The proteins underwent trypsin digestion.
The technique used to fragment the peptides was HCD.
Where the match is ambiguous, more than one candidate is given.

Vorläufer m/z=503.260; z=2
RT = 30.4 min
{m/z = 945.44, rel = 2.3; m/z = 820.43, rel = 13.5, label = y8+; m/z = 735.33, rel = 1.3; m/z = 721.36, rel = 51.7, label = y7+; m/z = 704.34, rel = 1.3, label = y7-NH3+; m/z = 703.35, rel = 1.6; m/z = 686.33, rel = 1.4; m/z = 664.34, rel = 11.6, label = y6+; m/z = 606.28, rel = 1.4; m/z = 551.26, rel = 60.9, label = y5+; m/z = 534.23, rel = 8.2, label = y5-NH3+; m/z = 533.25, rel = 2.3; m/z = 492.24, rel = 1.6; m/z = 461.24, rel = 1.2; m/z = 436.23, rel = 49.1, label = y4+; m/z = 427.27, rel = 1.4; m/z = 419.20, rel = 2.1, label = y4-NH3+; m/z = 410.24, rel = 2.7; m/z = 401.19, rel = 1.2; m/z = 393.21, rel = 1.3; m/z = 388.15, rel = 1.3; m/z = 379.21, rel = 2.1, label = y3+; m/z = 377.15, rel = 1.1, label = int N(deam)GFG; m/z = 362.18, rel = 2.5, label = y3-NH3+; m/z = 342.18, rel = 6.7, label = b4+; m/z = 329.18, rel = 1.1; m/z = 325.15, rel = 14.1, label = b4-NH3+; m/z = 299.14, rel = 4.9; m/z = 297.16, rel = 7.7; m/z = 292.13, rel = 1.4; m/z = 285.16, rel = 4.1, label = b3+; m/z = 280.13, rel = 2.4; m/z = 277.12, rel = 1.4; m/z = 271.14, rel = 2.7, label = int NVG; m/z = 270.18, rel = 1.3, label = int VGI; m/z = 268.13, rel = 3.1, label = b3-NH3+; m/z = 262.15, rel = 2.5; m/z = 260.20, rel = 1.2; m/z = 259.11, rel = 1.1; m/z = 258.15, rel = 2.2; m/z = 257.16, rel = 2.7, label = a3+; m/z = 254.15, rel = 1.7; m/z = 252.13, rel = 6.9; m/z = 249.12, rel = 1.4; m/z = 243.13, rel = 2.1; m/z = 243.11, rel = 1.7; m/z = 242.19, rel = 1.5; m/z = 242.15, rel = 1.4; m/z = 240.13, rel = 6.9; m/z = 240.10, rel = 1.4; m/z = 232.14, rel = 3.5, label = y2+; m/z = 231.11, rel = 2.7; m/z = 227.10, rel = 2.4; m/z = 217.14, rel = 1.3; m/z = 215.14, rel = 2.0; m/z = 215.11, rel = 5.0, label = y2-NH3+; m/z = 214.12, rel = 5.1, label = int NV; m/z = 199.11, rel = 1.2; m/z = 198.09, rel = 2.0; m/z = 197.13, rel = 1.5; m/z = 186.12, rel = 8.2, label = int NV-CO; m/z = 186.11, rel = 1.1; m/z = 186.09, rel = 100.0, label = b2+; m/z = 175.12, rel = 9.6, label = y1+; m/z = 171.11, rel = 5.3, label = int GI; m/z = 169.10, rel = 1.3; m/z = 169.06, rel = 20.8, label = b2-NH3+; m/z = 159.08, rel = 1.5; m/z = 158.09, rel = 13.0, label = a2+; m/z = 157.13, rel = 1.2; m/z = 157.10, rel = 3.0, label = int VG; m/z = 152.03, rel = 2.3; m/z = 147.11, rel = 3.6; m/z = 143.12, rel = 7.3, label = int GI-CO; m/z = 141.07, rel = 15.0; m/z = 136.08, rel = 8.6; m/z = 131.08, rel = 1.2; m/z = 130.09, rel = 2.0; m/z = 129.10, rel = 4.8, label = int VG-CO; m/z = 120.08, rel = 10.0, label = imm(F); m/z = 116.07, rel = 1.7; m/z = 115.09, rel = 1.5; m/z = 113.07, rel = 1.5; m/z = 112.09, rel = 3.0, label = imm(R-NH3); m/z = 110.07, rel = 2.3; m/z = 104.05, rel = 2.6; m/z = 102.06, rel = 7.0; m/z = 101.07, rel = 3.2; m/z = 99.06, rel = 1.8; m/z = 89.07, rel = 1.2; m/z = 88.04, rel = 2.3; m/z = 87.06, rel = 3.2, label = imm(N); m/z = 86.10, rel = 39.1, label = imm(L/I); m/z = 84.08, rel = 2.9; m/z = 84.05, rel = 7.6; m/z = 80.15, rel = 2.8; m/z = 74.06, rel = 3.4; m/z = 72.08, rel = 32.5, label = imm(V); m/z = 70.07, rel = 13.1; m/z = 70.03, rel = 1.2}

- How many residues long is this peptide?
  Residue count: 10.

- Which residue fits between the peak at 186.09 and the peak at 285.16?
  The interval measures 99.07 and matches valine (V), residue mass 99.07.

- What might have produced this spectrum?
  ANVGIN(deam)GFGR
Match confidence: confident, 99%

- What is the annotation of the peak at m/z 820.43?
  The peak at m/z 820.43 is assigned to y8+, which represents the last 8 residues (VGINGFGR), charge 1+.

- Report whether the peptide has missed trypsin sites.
  Count: 0.